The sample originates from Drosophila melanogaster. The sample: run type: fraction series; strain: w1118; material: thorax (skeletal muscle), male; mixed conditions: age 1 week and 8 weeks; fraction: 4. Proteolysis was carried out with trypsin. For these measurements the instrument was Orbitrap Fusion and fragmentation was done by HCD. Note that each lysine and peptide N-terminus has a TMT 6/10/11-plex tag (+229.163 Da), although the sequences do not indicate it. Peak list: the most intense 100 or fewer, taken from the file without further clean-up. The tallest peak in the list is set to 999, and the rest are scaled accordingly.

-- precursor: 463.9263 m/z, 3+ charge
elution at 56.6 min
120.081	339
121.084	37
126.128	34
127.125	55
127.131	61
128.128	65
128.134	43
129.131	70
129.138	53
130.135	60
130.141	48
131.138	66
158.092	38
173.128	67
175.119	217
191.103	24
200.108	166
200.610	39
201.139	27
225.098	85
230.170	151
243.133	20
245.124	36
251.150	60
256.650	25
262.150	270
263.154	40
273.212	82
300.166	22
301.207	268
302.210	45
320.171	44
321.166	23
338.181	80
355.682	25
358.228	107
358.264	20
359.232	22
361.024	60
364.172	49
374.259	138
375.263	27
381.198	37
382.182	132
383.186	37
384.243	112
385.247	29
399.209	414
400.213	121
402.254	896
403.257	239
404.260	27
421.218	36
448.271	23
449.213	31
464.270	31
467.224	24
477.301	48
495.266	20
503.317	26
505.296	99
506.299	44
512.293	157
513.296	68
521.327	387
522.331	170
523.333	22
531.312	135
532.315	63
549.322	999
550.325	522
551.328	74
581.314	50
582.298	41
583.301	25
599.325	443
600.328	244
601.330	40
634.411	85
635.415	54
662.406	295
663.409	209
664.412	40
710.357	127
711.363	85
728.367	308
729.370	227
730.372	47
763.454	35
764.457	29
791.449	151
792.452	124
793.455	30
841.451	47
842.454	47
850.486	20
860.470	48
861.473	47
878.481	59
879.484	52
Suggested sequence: ATFLESLHSR 99%
Modifications: only the fixed ones
Monoisotopic mass: 1388.7615 Da
Precursor error: -3.2 ppm
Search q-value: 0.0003
Protein's organism: Drosophila melanogaster
Residues whose order the peaks leave open: none
Peak annotations: 120.08 [Imm-F] | 121.08 [Imm-F iso1] | 126.13 [reporter] | 127.13 [reporter] | 127.13 [reporter] | 128.13 [reporter] | 128.13 [reporter] | 129.13 [reporter] | 129.14 [reporter] | 130.14 [reporter] | 130.14 [reporter] | 131.14 [reporter] | 158.09 [y1-NH3] | 175.12 [y1] | 191.10 [y3-H2O^2] | 200.11 [y3^2] | 200.61 [y3^2 iso1] | 225.10 [int. HS] | 230.17 [tag ion] | 243.13 [int. LE] | 245.12 [y2-NH3] | 251.15 [int. LH] | 256.65 [y4^2] | 262.15 [y2] | 263.15 [y2 iso1] | 273.21 [a1] | 300.17 [y5^2] | 301.21 [b1] | 302.21 [b1 iso1] | 320.17 [int. SLH-H2O] | 338.18 [int. SLH] | 355.68 [y6-H2O^2] | 374.26 [a2] | 375.26 [a2 iso1] | 381.20 [y3-H2O] | 382.18 [y3-NH3] | 383.19 [y3-NH3 iso1] | 384.24 [b2-H2O] | 385.25 [b2-H2O iso1] | 399.21 [y3] | 400.21 [y3 iso1] | 402.25 [b2] | 403.26 [b2 iso1] | 404.26 [b2 iso2] | 467.22 [int. ESLH] | 495.27 [y4-NH3] | 512.29 [y4] | 513.30 [y4 iso1] | 521.33 [a3] | 522.33 [a3 iso1] | 523.33 [a3 iso2] | 531.31 [b3-H2O] | 532.32 [b3-H2O iso1] | 549.32 [b3] | 550.33 [b3 iso1] | 551.33 [b3 iso2] | 581.31 [y5-H2O] | 582.30 [y5-NH3] | 583.30 [y5-NH3 iso1] | 599.33 [y5] | 600.33 [y5 iso1] | 601.33 [y5 iso2] | 634.41 [a4] | 635.42 [a4 iso1] | 662.41 [b4] | 663.41 [b4 iso1] | 664.41 [b4 iso2] | 710.36 [y6-H2O] | 711.36 [y6-H2O iso1] | 728.37 [y6] | 729.37 [y6 iso1] | 730.37 [y6 iso2] | 763.45 [a5] | 764.46 [a5 iso1] | 791.45 [b5] | 792.45 [b5 iso1] | 793.46 [b5 iso2] | 841.45 [y7] | 842.45 [y7 iso1] | 850.49 [a6] | 860.47 [b6-H2O] | 861.47 [b6-H2O iso1] | 878.48 [b6] | 879.48 [b6 iso1]